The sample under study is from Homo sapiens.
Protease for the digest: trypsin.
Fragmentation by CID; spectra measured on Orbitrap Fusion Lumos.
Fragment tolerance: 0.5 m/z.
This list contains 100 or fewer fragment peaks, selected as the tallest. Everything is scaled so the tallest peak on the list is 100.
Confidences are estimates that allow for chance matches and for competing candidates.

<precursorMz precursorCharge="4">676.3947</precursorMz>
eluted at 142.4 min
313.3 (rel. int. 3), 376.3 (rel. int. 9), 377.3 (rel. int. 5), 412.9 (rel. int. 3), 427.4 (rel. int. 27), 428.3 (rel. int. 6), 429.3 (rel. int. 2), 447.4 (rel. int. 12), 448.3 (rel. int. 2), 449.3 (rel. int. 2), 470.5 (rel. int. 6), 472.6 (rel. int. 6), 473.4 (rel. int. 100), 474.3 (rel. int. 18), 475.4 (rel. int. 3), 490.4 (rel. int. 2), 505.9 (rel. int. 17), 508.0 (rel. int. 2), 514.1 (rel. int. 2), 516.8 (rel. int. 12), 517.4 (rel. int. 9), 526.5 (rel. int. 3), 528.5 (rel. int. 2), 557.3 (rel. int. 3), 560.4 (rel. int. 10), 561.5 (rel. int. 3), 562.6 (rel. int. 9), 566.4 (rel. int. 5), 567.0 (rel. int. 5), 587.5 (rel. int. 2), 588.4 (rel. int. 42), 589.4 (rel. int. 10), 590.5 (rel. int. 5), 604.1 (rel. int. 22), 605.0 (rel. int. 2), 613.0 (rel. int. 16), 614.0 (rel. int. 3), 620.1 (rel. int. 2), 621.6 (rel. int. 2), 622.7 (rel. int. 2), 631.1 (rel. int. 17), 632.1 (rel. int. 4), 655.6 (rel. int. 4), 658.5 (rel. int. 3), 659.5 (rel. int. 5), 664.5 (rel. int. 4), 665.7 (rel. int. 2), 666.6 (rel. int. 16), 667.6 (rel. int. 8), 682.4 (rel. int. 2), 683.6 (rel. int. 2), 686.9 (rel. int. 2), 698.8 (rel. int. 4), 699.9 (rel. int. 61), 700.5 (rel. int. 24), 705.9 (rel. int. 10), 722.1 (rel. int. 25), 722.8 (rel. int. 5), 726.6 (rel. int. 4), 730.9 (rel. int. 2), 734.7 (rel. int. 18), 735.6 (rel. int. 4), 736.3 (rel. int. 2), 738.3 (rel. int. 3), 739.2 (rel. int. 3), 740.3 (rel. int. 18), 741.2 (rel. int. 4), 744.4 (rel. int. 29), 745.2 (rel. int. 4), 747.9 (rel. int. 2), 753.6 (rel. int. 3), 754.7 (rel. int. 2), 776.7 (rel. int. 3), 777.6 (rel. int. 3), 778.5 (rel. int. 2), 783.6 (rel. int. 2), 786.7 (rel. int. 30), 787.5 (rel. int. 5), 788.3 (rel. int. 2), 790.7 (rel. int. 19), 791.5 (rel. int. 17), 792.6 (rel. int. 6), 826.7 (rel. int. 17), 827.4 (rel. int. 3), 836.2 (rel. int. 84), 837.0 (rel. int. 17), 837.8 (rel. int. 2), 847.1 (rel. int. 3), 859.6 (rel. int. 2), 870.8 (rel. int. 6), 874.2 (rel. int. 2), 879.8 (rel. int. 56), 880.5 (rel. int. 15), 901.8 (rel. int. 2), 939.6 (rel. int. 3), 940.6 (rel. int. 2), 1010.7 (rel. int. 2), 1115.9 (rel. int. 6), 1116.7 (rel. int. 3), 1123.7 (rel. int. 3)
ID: [TMT6plex]-ELPLAADALTFAEVSK[TMT6plex]DPK[TMT6plex]
Confidence: 99%
PTMs: a TMT 6/10/11-plex tag on the N-terminus, a TMT 6/10/11-plex tag on K16 and a TMT 6/10/11-plex tag on K19
Chemical formula: C115[13C]12H207N24[15N]3O36
Calculated mass: 2701.5511 Da
Intensity explained: 53%
Bonds covered: 13 of 18
Protein match: Plakophilin-3 (PKP3, Q9Y446)
Precursor neutral mass: 2701.550 Da
Fragment annotation:
| m/z | ion |
|---|---|
| 473.4 | y2 |
| 836.2 | b14++ |
| 879.8 | b15++ |
| 588.4 | y3 |
| 786.7 | b13++ |
| 722.1 | b12++ |
| 604.1 | b10-H2O++ |
| 790.7 | y10++ |
| 474.3 | y2 isotope |
| 740.3 | y9++ |
| 505.9 | b8++ |
| 631.1 | y7++ |
| 666.6 | y8++ |
| 613.0 | b10++ |
| 516.8 | y5++ |
| 589.4 | y3 isotope |
| 562.6 | b9++ |
| 376.3 | y1 |
| 939.6 | b7 |
| 1123.7 | b9 |
| 847.1 | y11++ |
| 682.4 | b4 |
| 940.6 | b7 isotope |